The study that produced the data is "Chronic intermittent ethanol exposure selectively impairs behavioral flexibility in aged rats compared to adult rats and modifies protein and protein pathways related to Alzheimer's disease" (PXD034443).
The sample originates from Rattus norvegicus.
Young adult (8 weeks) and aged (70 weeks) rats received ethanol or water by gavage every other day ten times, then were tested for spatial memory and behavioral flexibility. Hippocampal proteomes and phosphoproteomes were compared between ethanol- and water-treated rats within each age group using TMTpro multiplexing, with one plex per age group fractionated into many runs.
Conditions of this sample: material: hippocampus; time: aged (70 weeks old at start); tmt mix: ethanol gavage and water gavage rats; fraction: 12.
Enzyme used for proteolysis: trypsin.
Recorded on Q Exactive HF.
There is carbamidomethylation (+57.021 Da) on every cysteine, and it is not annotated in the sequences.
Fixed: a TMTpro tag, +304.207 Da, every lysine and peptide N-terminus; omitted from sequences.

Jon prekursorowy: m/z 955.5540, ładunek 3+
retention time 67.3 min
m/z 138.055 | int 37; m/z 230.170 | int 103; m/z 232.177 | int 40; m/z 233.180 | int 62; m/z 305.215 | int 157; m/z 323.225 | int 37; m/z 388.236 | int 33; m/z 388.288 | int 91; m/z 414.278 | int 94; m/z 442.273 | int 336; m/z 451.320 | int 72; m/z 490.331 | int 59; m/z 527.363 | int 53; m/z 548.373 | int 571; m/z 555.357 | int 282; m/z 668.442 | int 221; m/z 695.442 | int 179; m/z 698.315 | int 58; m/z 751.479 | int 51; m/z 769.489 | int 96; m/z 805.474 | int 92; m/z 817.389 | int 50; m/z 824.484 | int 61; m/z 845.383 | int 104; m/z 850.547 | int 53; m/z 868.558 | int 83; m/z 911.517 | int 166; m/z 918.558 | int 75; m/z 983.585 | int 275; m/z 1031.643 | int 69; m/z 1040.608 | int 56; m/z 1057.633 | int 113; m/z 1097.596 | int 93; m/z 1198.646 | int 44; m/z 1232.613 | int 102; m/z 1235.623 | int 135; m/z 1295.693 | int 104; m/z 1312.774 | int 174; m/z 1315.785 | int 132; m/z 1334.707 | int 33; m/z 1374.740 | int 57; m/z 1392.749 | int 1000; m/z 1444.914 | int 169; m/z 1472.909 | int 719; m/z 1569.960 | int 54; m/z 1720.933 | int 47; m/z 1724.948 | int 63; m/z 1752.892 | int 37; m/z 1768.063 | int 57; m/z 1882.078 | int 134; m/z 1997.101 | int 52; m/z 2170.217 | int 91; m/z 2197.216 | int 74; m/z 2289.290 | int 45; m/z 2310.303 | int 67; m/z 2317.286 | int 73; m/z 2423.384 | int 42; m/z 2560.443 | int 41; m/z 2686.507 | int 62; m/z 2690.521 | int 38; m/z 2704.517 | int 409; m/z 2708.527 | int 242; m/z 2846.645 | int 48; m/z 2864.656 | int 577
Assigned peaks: 451.320 [y1], 548.373 [y2], 695.442 [y3], 824.484 [y4], 911.517 [y5], 1097.596 [y6], 1198.646 [y7], 1295.693 [y8], 1392.749 [y9], 1882.078 [y11], 1997.101 [y12], 2197.216 [y14], 2310.303 [y15], 2423.384 [y16], 442.273 [b1], 555.357 [b2], 668.442 [b3], 769.489 [b4], 868.558 [b5], 983.585 [b6], 1040.608 [b7], 1472.909 [b8], 1569.960 [b9], 1768.063 [b11], 2170.217 [b14], 2317.286 [b15], 1374.740 [y9-H2O], 751.479 [b4-H2O], 850.547 [b5-H2O], 414.278 [a1], 527.363 [a2], 1444.914 [a8], 2289.290 [a15], 2864.656 [parent], 490.331 [GK internal], 698.315 [PPTWSE internal], 305.215 [whole tag]
Likeliest peptide: HIITVDGKPPTWSEFPK
Confidence: high, 99%
Modifications: only the fixed ones
Elemental formula: C116[13C]21H213N25[15N]6O34
Calculated mass: 2863.6418 Da
Backbone bonds with an ion: 16 of 16
Order taken from the database: none